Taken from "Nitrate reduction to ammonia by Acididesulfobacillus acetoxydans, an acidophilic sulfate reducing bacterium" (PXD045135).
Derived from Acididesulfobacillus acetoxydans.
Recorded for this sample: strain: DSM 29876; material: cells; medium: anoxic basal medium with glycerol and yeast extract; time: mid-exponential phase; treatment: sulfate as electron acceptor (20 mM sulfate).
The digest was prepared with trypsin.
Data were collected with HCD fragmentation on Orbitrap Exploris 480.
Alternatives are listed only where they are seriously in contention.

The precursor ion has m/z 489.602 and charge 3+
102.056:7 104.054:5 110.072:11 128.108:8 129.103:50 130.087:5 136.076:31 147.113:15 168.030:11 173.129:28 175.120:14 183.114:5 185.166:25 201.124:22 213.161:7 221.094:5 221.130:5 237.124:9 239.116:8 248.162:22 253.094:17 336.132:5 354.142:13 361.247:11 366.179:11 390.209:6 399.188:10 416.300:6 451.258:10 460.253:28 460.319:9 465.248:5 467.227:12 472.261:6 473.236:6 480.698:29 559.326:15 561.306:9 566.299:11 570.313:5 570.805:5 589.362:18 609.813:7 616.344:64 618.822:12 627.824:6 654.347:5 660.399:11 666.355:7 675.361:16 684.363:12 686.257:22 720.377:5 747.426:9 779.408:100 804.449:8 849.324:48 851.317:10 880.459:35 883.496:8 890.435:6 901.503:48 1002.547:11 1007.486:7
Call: VLDHTPGSAEVLTK
Reliability: confident, 99%
Calculated monoisotopic mass: 1465.7777 Da
Protein match: L-lactate oxidase (DEACI_0320, A0A8S0VVK2)
Protein's organism: Acididesulfobacillus acetoxydans
Fragment ions: 129.103 y1-H2O, 901.503 y9, 185.166 a2, 248.162 y2, 589.362 y5, 675.361 y13-H2O^2, 147.113 y1, 354.142 internal-DHT, 467.227 internal-LDHT, 618.822 y12-H2O^2, 684.363 y13^2, 361.247 y3, 110.072 immonium H, 566.299 b5, 660.399 y6, 366.179 internal-LDH, 1002.547 y10, 451.258 y9^2, 460.319 y4, 747.426 y7, 561.306 y11-H2O^2, 804.449 y8, 883.496 y9-H2O, 213.161 b2, 1007.486 b10, 102.056 immonium E, 627.824 y12^2, 465.248 b4, 570.313 y11^2, 336.132 internal-DHT-H2O, 130.087 y1-NH3, 720.377 b7
Likely interfering peptide: VTYGVGVER, 2+, precursor 490.27. Ions: 175.120 y1, 201.124 b2, 460.253 y4, 559.326 y5, 616.344 y6, 779.408 y7, 880.459 y8